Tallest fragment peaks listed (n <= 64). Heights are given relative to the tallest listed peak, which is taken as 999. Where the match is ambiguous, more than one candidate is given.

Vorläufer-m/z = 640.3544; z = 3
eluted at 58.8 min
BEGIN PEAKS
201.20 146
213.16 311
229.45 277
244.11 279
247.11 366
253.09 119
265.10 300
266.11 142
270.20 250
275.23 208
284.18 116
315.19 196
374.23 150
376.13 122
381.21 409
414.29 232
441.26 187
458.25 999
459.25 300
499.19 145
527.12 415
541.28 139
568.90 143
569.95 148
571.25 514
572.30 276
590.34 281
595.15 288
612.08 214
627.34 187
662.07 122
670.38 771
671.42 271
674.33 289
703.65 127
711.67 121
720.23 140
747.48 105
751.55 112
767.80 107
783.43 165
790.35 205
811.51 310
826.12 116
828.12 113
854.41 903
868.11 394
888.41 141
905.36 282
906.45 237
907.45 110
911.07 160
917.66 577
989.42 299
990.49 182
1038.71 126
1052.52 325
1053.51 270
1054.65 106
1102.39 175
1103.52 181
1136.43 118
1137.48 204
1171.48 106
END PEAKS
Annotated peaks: y3 (458.25), y4 (571.25), y5 (670.38), y6 (783.43), y14++ (854.41), y14+++ (569.95), b2 (213.16), b3 (270.20), b10++ (568.90), y3-NH3 (441.26), y3 isotope (459.25), y5 isotope (671.42)
What it could be:
* VLGFFGKEEELVIPWR [90%]
Molecular formula: C93H139N21O23
Calculated mass: 1918.0353 Da
Share of listed intensity explained: 31%
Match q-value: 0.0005
Organism: Bacillus subtilis
Measured neutral mass: 1918.041 Da

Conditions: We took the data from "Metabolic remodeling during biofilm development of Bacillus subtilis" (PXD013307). Sampled organism(s): Bacillus subtilis subsp. subtilis NCIB 3610 = ATCC 6051 = DSM 10. Proteins were subjected to digestion with trypsin. The technique used to fragment the peptides was HCD. MS2 resolution: low (0.5 m/z tolerance).